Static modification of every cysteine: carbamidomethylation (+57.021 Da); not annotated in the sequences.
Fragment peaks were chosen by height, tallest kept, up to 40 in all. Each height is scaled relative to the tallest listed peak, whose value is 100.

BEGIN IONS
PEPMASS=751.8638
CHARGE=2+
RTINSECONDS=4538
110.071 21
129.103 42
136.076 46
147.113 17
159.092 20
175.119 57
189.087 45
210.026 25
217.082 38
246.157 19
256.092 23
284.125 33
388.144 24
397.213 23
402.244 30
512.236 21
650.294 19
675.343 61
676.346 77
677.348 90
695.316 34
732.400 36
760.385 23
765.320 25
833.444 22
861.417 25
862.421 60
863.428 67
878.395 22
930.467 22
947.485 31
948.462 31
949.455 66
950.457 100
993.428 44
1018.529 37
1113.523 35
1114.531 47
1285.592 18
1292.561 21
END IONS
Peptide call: LPGEIDIDNCQTK
Assignment confidence: 99%
PTMs: only the fixed ones; Formula: C62H103N17O24S; Error: +3.2 ppm; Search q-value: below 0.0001; Order not fixed by the main ion series: G3-E4, N9-T12
Fragment ions: {"129.103": "y1-H2O", "147.113": "y1", "284.125": "internal-PGE", "397.213": "b4", "512.236": "internal-PGEID", "650.294": "y5", "695.316": "y12^2", "765.320": "y6", "878.395": "y7", "949.455": "b9-H2O", "950.457": "b9-NH3", "993.428": "y8", "1292.561": "y11"}
Probably mixed in: TSTDKYWNLQANTGTVQATR (3+, m/z 752.37): y1 175.119, b2 189.087, y7 732.400, y8 833.444, y9 947.485, y10 1018.529

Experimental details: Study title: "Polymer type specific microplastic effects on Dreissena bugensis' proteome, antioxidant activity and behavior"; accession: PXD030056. The sample was sourced from Dreissena rostriformis bugensis. Sample conditions: material: digestive gland. Digested with trypsin. The instrument in this experiment was Q Exactive HF-X.